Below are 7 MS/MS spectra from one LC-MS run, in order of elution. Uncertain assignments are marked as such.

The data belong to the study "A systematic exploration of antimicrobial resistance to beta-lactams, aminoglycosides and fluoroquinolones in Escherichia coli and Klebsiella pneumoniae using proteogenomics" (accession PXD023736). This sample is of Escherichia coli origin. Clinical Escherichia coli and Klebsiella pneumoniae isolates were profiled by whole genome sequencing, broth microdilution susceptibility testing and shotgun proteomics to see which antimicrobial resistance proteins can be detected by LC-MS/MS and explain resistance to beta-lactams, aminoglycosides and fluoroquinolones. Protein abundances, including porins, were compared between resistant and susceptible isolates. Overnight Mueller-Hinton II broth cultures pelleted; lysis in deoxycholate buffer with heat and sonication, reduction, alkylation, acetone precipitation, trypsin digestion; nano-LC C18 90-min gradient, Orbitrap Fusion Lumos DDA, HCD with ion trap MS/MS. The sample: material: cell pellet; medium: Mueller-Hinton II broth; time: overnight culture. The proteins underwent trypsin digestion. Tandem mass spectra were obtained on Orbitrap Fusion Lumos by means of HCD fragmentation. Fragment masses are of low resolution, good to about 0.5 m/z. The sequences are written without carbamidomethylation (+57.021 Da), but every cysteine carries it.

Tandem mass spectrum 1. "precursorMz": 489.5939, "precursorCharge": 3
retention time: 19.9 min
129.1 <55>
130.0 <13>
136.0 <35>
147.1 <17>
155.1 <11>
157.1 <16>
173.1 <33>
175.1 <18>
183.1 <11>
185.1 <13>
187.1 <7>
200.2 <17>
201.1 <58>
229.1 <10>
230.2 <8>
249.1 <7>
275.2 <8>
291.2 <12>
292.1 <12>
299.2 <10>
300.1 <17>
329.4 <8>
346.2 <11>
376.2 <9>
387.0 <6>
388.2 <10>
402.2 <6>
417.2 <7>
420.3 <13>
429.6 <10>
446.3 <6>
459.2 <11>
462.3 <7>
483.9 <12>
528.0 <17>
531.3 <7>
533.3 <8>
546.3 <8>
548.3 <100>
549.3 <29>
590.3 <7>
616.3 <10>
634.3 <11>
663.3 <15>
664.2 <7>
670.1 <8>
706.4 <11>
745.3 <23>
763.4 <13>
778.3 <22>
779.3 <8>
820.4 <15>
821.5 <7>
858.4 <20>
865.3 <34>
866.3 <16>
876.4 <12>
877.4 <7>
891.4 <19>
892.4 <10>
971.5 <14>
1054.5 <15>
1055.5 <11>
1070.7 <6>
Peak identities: -
Call: no reliable match

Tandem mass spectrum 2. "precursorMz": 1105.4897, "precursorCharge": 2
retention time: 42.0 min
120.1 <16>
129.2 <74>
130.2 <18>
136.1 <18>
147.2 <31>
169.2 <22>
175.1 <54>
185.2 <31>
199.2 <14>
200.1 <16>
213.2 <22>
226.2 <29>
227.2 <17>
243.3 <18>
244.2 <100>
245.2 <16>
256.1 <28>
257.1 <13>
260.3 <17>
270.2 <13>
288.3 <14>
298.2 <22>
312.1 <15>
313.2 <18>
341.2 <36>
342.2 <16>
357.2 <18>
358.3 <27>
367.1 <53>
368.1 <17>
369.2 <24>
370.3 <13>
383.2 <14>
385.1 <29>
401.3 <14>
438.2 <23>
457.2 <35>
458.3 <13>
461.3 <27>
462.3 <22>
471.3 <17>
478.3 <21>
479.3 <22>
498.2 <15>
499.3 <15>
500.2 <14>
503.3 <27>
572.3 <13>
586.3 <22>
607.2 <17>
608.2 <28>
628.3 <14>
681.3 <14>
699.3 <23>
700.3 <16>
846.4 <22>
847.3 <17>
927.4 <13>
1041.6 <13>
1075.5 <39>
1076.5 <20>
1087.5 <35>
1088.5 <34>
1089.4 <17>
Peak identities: -
Call: none found

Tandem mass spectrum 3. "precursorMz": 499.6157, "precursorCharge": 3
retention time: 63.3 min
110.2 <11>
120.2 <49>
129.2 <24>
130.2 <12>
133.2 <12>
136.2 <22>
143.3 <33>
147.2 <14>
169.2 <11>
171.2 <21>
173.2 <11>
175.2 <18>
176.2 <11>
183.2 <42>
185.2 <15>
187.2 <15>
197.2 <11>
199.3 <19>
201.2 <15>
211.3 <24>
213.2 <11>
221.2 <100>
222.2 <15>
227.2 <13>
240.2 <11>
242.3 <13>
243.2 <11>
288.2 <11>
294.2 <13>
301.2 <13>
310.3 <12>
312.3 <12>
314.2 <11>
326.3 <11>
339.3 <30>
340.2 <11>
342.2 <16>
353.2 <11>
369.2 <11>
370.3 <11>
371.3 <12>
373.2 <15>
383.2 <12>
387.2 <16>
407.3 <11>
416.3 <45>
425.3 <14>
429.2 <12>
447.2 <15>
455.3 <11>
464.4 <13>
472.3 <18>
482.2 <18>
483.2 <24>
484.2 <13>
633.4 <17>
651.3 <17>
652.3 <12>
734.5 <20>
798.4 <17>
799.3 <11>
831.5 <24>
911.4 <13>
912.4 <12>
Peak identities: -
Call: no peptide assigned

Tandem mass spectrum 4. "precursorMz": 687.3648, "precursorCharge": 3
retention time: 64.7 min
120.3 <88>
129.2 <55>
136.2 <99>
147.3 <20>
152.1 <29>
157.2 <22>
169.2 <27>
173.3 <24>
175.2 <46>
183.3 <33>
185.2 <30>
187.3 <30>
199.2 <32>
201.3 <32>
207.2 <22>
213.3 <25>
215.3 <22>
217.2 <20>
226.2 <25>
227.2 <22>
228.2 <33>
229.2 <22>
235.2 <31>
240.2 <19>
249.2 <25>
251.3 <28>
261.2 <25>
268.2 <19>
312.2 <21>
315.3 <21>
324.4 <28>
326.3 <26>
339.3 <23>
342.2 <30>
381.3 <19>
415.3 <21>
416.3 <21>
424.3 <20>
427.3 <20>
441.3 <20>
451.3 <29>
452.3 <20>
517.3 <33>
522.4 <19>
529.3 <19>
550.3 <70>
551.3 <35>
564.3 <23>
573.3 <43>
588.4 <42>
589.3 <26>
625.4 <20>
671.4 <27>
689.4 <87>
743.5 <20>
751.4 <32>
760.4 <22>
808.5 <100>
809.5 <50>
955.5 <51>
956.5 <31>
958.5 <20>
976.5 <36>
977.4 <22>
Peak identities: -
Call: unidentified

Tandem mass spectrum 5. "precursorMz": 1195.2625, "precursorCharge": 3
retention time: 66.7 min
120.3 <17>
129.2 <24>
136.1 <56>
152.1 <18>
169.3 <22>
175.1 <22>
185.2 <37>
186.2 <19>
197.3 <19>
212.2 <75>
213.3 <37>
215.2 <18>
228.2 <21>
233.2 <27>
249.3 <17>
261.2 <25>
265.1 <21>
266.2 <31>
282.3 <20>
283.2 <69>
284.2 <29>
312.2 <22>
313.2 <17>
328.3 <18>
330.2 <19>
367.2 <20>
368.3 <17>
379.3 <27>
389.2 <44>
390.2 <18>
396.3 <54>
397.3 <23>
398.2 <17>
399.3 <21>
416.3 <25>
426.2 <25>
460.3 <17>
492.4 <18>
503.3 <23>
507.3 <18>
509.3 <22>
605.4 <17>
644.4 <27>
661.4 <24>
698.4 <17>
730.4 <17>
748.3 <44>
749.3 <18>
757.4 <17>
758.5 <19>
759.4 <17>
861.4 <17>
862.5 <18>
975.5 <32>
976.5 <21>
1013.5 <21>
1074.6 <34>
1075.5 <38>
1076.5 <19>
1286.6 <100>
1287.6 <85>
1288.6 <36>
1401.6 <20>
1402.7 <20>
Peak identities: -
Call: no confident match

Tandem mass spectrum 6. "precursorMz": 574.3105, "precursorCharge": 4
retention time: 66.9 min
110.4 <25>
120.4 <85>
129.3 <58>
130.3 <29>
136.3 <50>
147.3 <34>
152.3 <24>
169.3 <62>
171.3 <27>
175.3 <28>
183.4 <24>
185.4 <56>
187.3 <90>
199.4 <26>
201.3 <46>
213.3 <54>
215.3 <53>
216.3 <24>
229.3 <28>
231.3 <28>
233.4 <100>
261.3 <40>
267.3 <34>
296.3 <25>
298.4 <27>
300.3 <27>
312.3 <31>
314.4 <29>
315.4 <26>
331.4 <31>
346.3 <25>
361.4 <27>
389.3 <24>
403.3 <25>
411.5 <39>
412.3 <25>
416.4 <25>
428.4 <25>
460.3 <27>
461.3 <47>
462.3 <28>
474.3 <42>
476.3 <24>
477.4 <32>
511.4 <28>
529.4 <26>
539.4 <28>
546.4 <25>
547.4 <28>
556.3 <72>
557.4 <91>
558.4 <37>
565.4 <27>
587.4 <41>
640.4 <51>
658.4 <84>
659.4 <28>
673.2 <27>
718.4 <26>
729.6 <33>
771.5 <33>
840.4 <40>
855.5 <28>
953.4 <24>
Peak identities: -
Call: none found

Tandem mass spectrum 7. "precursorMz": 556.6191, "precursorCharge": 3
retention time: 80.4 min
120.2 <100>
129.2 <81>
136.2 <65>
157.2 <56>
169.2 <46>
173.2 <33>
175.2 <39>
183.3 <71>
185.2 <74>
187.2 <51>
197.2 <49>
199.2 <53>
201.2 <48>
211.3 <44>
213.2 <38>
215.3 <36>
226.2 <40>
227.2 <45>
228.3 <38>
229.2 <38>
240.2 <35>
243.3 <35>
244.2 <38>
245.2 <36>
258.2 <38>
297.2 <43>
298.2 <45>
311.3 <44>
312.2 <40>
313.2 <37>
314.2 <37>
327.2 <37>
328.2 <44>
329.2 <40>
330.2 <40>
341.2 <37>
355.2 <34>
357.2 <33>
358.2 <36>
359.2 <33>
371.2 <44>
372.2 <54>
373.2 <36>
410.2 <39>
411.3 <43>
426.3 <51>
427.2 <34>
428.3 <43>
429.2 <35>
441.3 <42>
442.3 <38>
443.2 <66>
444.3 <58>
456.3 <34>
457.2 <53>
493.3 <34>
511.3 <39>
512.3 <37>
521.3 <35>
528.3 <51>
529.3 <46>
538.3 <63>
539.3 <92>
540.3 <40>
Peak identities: -
Call: no reliable match